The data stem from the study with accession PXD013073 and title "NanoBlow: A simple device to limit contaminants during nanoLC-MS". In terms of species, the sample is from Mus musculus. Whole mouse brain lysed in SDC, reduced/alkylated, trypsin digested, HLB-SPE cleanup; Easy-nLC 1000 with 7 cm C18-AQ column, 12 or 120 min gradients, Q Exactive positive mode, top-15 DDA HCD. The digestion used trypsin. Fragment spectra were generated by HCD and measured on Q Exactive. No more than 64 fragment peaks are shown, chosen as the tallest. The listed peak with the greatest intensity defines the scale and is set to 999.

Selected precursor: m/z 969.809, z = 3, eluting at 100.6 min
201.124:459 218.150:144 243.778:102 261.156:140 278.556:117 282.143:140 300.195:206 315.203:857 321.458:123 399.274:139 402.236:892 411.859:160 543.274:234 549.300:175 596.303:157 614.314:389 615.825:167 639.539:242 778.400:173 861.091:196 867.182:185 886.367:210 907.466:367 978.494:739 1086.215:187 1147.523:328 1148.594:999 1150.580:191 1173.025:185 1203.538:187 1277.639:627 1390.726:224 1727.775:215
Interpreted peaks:
218.150 y2
315.203 y3
402.236 y4
549.300 y5
778.400 y7
907.466 y8
978.494 y9
1148.594 y11
1277.639 y12
1390.726 y13
201.124 b2
300.195 b3
543.274 b5
614.314 b6
596.303 b6-H2O
Candidate sequences:
1) SLVQDAPLSDC(+57.02)TETIEGLAEQTFSPAK | confident, 99%
Backbone bonds with an ion: 14 of 26; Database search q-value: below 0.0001; Protein: Alpha-adducin (Add1, E9Q1K3)